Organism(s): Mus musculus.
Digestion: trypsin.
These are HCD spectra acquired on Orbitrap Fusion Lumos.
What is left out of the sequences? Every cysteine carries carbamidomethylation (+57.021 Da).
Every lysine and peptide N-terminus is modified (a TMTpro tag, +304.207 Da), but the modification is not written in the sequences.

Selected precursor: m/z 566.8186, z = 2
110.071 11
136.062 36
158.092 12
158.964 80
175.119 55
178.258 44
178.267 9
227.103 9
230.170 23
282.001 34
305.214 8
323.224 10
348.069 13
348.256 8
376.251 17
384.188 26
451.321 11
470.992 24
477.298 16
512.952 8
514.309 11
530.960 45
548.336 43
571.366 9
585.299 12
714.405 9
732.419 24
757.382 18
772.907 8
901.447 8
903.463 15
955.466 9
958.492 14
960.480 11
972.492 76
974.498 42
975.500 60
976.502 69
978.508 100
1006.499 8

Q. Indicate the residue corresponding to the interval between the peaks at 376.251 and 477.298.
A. Peak-to-peak difference 101.047; matches threonine (T), residue mass 101.048.

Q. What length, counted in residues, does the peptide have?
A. The peptide is 8 residues long.

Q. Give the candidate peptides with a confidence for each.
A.
* ATAPSPER - 0.95

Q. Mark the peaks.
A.
y1-NH3+	158.092
y1+	175.119
tag ion	305.214
a1+	348.256
b1+	376.251
y3-NH3+	384.188
b2+	477.298
b3+	548.336
y5+	585.299
b5-H2O+	714.405
b5+	732.419
y7+	757.382

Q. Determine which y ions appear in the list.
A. y1, y5 and y7.

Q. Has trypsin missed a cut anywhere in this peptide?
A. Missed cleavages: none.